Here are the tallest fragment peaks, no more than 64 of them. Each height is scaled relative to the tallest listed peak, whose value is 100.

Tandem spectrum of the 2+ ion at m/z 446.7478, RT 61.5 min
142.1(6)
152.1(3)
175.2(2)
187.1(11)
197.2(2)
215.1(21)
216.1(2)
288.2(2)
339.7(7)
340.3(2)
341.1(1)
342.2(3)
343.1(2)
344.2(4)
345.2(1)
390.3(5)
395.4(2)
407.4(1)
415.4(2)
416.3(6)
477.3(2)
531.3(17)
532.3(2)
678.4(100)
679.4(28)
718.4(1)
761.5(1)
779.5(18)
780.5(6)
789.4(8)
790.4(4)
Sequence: ITFDQLR 0.99
Elemental formula: C40H65N11O12
Monoisotopic mass: 891.4814 Da
Precursor mass error: -0.4 ppm
Cleavages seen: 6 of 6
From protein: Large ribosomal subunit protein uL11 (rplK, Q600J6)
Location: 97-103
Organism: Mesomycoplasma hyopneumoniae
Residues whose order the peaks leave open: none
Labelled peaks:
* 175.2 = y1
* 187.1 = a2
* 197.2 = b2-H2O
* 215.1 = b2
* 288.2 = y2
* 339.7 = y5++
* 344.2 = b3-H2O
* 390.3 = y6++
* 416.3 = y3
* 477.3 = b4
* 531.3 = y4
* 532.3 = y4 isotope
* 678.4 = y5
* 679.4 = y5 isotope
* 718.4 = b6
* 779.5 = y6
* 780.5 = y6 isotope

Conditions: The study covers Mesomycoplasma hyopneumoniae 232 and Mycoplasma feriruminatoris. Digestion of the proteins employed trypsin. Instrument = LTQ Orbitrap Velos; fragmentation = CID. Fragment masses are of low resolution, good to about 0.5 m/z.